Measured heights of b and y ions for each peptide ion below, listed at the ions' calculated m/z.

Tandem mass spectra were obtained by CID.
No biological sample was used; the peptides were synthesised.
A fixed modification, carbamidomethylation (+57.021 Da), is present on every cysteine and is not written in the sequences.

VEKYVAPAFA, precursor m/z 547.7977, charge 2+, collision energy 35
  229.118 ... 0.070 <b2>
  237.123 ... 0.140 <y2>
  308.160 ... 0.010 <y3>
  357.213 ... 0.040 <b3>
  405.213 ... 0.750 <y4>
  429.740 ... 0.050 <b8^2>
  433.742 ... 0.020 <y8^2>
  476.250 ... 0.600 <y5>
  498.263 ... 0.050 <y9^2>
  503.274 ... 0.660 <b9^2>
  520.277 ... 1.000 <b4>
  575.319 ... 0.030 <y6>
  619.345 ... 0.610 <b5>
  690.382 ... 0.760 <b6>
  738.382 ... 0.080 <y7>
  787.435 ... 0.040 <b7>
  858.472 ... 0.300 <b8>
  866.477 ... 0.220 <y8>
  995.520 ... 0.020 <y9>

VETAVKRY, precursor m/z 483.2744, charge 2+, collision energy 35
  182.081 ... 0.120 <y1>
  229.118 ... 0.180 <b2>
  283.176 ... 0.030 <y4^2>
  318.695 ... 0.020 <y5^2>
  330.166 ... 0.120 <b3>
  338.182 ... 0.090 <y2>
  369.219 ... 1.000 <y6^2>
  392.737 ... 0.500 <b7^2>
  401.203 ... 0.270 <b4>
  433.740 ... 0.250 <y7^2>
  466.277 ... 0.290 <y3>
  500.271 ... 0.030 <b5>
  565.346 ... 0.210 <y4>
  628.366 ... 0.030 <b6>
  636.383 ... 0.170 <y5>
  737.430 ... 0.470 <y6>
  784.468 ... 0.100 <b7>
  866.473 ... 0.020 <y7>

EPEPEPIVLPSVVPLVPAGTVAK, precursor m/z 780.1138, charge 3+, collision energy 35
  322.192 ... 0.010 <y7^2>
  356.145 ... 0.021 <b3>
  428.269 ... 0.010 <y9^2>
  476.795 ... 0.427 <y10^2>
  526.329 ... 0.083 <y11^2>
  546.325 ... 0.010 <y6>
  582.241 ... 0.010 <b5>
  619.379 ... 0.021 <y13^2>
  643.377 ... 0.417 <y7>
  667.906 ... 0.156 <y14^2>
  679.293 ... 0.010 <b6>
  724.448 ... 0.135 <y15^2>
  742.446 ... 0.167 <y8>
  792.377 ... 0.021 <b7>
  855.530 ... 0.031 <y9>
  879.050 ... 0.052 <y18^2>
  891.446 ... 0.135 <b8>
  952.583 ... 1.000 <y10>
  992.098 ... 0.021 <y20^2>
  1004.530 ... 0.333 <b9>
  1051.651 ... 0.135 <y11>
  1150.719 ... 0.021 <y12>
  1188.615 ... 0.031 <b11>
  1287.683 ... 0.188 <b12>
  1334.804 ... 0.010 <y14>
  1386.751 ... 0.365 <b13>

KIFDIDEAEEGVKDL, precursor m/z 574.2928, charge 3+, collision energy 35
  247.129 ... 0.080 <y2>
  375.224 ... 0.170 <y3>
  395.203 ... 0.080 <y7^2>
  466.740 ... 0.060 <b8^2>
  495.243 ... 0.020 <y9^2>
  531.314 ... 0.080 <y5>
  552.756 ... 0.020 <y10^2>
  595.782 ... 0.030 <b10^2>
  617.366 ... 0.100 <b5>
  624.293 ... 0.010 <b11^2>
  660.356 ... 0.050 <y6>
  673.827 ... 0.290 <b12^2>
  737.875 ... 0.280 <b13^2>
  789.399 ... 0.040 <y7>
  795.388 ... 1.000 <b14^2>
  796.888 ... 0.050 <y14^2>
  932.472 ... 0.090 <b8>
  1346.647 ... 0.020 <b12>

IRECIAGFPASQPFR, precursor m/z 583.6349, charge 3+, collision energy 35
  270.192 ... 0.010 <b2>
  317.669 ... 0.010 <y5^2>
  372.197 ... 0.020 <b6^2>
  400.708 ... 0.020 <b7^2>
  401.714 ... 1.000 <y7^2>
  419.240 ... 0.200 <y3>
  474.242 ... 0.460 <b8^2>
  475.248 ... 0.240 <y8^2>
  503.759 ... 0.030 <y9^2>
  522.768 ... 0.070 <b9^2>
  539.277 ... 0.040 <y10^2>
  547.299 ... 0.060 <y4>
  558.287 ... 0.130 <b10^2>
  559.266 ... 0.050 <b4>
  601.803 ... 0.050 <b11^2>
  634.331 ... 0.110 <y5>
  665.832 ... 0.170 <b12^2>
  672.350 ... 0.020 <b5>
  705.368 ... 0.070 <y6>
  714.359 ... 0.020 <b13^2>
  743.387 ... 0.060 <b6>
  787.893 ... 0.030 <b14^2>
  800.408 ... 0.060 <b7>
  802.421 ... 0.680 <y7>
  947.477 ... 0.400 <b8>
  949.489 ... 0.020 <y8>
  1006.510 ... 0.020 <y9>

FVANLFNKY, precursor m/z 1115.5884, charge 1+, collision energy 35
  424.219 ... 0.020 <y3>
  545.308 ... 0.050 <b5>
  571.287 ... 0.050 <y4>
  684.372 ... 0.030 <y5>
  692.377 ... 0.050 <b6>
  798.414 ... 0.050 <y6>
  806.420 ... 0.060 <b7>
  869.452 ... 0.080 <y7>
  934.515 ... 1.000 <b8>

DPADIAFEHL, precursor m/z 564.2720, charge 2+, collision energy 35
  213.087 ... 0.050 <b2>
  269.161 ... 0.070 <y2>
  284.124 ... 0.110 <b3>
  365.200 ... 0.010 <y6^2>
  398.203 ... 0.100 <y3>
  399.151 ... 0.260 <b4>
  458.232 ... 0.030 <y8^2>
  498.725 ... 0.520 <b9^2>
  506.759 ... 1.000 <y9^2>
  512.235 ... 0.290 <b5>
  545.272 ... 0.390 <y4>
  583.272 ... 0.210 <b6>
  616.309 ... 0.540 <y5>
  729.393 ... 0.260 <y6>
  730.341 ... 0.170 <b7>
  844.420 ... 0.230 <y7>
  859.383 ... 0.060 <b8>
  915.457 ... 0.150 <y8>
  996.442 ... 0.030 <b9>
  1012.510 ... 0.010 <y9>

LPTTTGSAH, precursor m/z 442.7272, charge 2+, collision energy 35
  156.077 ... 0.070 <y1>
  211.144 ... 0.150 <b2>
  227.114 ... 0.030 <y2>
  287.135 ... 0.010 <y6^2>
  312.192 ... 0.050 <b3>
  314.146 ... 0.020 <y3>
  337.659 ... 0.170 <y7^2>
  371.167 ... 0.080 <y4>
  386.185 ... 1.000 <y8^2>
  413.239 ... 0.020 <b4>
  472.215 ... 0.100 <y5>
  514.287 ... 0.020 <b5>
  573.263 ... 0.170 <y6>
  674.310 ... 0.370 <y7>
  729.378 ... 0.050 <b8>
  771.363 ... 0.050 <y8>

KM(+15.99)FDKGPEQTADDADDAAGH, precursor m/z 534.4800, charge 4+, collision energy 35
  156.077 ... 0.030 <y1>
  213.098 ... 0.070 <y2>
  235.603 ... 0.050 <y5^2>
  284.135 ... 0.290 <y3>
  293.117 ... 0.140 <y6^2>
  328.635 ... 0.040 <y7^2>
  355.172 ... 0.300 <y4>
  386.149 ... 0.030 <y8^2>
  417.201 ... 0.060 <b11^3>
  443.662 ... 0.040 <y9^2>
  455.543 ... 0.030 <b12^3>
  470.199 ... 0.390 <y5>
  475.226 ... 0.020 <b8^2>
  493.886 ... 0.220 <b13^3>
  517.565 ... 0.660 <b14^3>
  539.255 ... 0.040 <b9^2>
  555.907 ... 0.280 <b15^3>
  585.226 ... 0.490 <y6>
  589.779 ... 0.080 <b10^2>
  594.249 ... 0.360 <b16^3>
  617.928 ... 0.560 <b17^3>
  625.298 ... 0.430 <b11^2>
  641.607 ... 0.130 <b18^3>
  656.263 ... 0.030 <y7>
  682.811 ... 0.260 <b12^2>
  740.325 ... 1.000 <b13^2>
  771.290 ... 0.010 <y8>
  775.843 ... 0.610 <b14^2>
  833.357 ... 0.140 <b15^2>
  886.317 ... 0.020 <y9>
  890.870 ... 0.160 <b16^2>

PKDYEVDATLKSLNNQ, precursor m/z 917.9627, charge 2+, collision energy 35
  341.182 ... 0.090 <b3>
  375.162 ... 0.050 <y3>
  488.246 ... 0.050 <y4>
  504.245 ... 0.050 <b4>
  575.278 ... 0.110 <y5>
  601.822 ... 0.040 <y11^2>
  633.288 ... 0.170 <b5>
  666.344 ... 0.010 <y12^2>
  674.343 ... 0.030 <b12^2>
  703.373 ... 0.360 <y6>
  730.885 ... 0.070 <b13^2>
  732.356 ... 0.390 <b6>
  747.875 ... 0.020 <y13^2>
  787.907 ... 0.140 <b14^2>
  805.389 ... 0.040 <y14^2>
  816.457 ... 0.270 <y7>
  844.928 ... 1.000 <b15^2>
  847.383 ... 0.530 <b7>
  869.436 ... 0.140 <y15^2>
  988.542 ... 0.420 <y9>
  1019.468 ... 0.210 <b9>
  1103.569 ... 0.330 <y10>
  1132.552 ... 0.410 <b10>
  1202.638 ... 0.220 <y11>
  1260.647 ... 0.250 <b11>
  1331.680 ... 0.090 <y12>
  1347.679 ... 0.040 <b12>
  1460.763 ... 0.150 <b13>
  1494.743 ... 0.110 <y13>
  1574.806 ... 0.090 <b14>
  1609.770 ... 0.120 <y14>
  1688.849 ... 0.020 <b15>

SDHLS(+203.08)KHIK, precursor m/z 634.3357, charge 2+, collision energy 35
  453.209 ... 0.010 <b4>
  525.351 ... 0.020 <y4>
  533.306 ... 1.000 <y7^2>
  561.283 ... 0.010 <b8^2>
  815.462 ... 0.010 <y5>
  1065.605 ... 0.150 <y7>